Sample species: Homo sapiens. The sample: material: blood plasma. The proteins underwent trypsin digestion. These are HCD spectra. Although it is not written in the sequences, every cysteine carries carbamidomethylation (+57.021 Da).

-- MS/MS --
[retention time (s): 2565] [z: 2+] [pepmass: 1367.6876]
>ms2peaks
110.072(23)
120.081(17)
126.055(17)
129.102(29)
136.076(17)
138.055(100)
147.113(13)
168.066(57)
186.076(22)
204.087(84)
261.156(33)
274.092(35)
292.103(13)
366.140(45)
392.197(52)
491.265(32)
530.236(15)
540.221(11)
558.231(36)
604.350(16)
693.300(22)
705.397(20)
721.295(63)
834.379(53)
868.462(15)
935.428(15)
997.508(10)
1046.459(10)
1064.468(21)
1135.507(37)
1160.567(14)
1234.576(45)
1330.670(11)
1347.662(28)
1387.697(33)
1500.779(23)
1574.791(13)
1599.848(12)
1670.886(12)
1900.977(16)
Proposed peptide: DFGTHYITEAVLGGIYEYTLVMNK - 0.90
Error: +9.0 ppm | Order taken from the database: D1-H5, G14-I15
Ions assigned: imm(H) 110.072 | imm(F) 120.081 | y1-18 129.102 | imm(Y) 136.076 | y1 147.113 | y2 261.156 | y3 392.197 | y4 491.265 | a5 530.236 | b5-18 540.221 | b5 558.231 | y5 604.350 | a6 693.300 | y6 705.397 | b6 721.295 | b7 834.379 | y7 868.462 | b8 935.428 | y8 997.508 | b9-18 1046.459 | b9 1064.468 | b10 1135.507 | y9 1160.567 | b11 1234.576 | y11 1330.670 | b12 1347.662 | y12 1387.697 | y13 1500.779 | b15 1574.791 | y14 1599.848 | y15 1670.886 | y17 1900.977